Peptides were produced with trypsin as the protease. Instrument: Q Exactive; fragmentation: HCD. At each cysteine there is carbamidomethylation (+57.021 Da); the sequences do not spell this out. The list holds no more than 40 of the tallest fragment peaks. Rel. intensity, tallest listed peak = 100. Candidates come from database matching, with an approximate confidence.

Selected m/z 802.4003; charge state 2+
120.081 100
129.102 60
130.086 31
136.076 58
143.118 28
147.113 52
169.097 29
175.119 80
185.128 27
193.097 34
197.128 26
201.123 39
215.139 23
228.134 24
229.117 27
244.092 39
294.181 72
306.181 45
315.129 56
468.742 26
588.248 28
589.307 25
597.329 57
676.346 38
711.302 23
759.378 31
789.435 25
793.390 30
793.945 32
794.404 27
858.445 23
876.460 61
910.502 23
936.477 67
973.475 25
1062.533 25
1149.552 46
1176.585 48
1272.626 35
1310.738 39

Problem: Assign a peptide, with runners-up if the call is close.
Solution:
1. QDAINWSLSGPM(ox)LR - 0.99

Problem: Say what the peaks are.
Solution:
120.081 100 ?
129.102 60 ?
130.086 31 ?
136.076 58 ?
143.118 28 ?
147.113 52 ?
169.097 29 ?
175.119 80 y1
185.128 27 ?
193.097 34 ?
197.128 26 ?
201.123 39 ?
215.139 23 ?
228.134 24 ?
229.117 27 ?
244.092 39 b2
294.181 72 ?
306.181 45 ?
315.129 56 b3
468.742 26 ?
588.248 28 ?
589.307 25 y5
597.329 57 ?
676.346 38 y6
711.302 23 b6-NH3
759.378 31 ?
789.435 25 y7
793.390 30 p-H2O²⁺
793.945 32 ?
794.404 27 ?
858.445 23 y8-H2O
876.460 61 y8
910.502 23 ?
936.477 67 ?
973.475 25 ?
1062.533 25 y9
1149.552 46 ?
1176.585 48 y10
1272.626 35 y11-NH3
1310.738 39 ?

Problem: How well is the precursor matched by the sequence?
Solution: Theoretical m/z = 802.3985, thus error = +2.3 ppm.